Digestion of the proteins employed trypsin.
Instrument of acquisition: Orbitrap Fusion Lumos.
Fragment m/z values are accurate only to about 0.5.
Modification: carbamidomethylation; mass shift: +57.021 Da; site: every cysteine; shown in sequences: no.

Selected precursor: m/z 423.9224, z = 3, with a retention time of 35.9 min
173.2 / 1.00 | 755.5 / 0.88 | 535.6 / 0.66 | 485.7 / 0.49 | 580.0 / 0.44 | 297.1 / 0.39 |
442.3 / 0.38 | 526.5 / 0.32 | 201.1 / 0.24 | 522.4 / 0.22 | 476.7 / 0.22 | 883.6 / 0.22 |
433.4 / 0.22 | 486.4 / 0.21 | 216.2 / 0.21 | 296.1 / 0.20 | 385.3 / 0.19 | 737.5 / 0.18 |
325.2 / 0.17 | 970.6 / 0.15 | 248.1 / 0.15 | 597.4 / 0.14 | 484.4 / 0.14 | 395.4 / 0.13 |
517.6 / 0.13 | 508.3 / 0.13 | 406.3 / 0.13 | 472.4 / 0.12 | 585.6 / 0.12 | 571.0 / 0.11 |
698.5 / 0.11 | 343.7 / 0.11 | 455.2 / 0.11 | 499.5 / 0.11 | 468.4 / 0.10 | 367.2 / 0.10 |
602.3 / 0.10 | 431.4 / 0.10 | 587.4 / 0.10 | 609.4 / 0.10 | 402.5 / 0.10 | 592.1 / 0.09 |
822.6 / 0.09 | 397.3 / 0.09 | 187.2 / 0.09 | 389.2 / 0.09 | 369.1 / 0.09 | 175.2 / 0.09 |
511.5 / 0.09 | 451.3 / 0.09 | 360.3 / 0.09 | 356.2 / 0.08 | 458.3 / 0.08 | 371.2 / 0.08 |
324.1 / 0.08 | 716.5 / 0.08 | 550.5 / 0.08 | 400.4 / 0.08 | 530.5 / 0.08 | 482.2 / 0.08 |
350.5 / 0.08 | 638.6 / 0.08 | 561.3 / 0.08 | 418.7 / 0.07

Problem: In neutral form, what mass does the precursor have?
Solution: 1268.745 Da, obtained as 3 × (m/z − 1.00728).

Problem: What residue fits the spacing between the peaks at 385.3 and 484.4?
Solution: Delta = 99.1; match: valine (V) (residue mass 99.1).

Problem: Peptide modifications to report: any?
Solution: No, there is none to report.

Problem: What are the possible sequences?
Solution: SLVSKGTLVHTK (0.99)

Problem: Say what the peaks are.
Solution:
  173.2 a2
  201.1 b2
  248.1 y2
  385.3 y3
  442.3 y8^2
  484.4 y4
  485.7 y9^2
  526.5 y10-H2O^2
  535.6 y10^2
  592.1 y11^2
  597.4 y5
  698.5 y6
  755.5 y7
  883.6 y8
  970.6 y9

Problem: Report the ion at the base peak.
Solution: You are looking at a2 at m/z 173.2, which corresponds to the first 2 residues (SL), charge 1+, minus CO.

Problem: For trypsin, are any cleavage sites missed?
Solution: 1 skipped, after K5.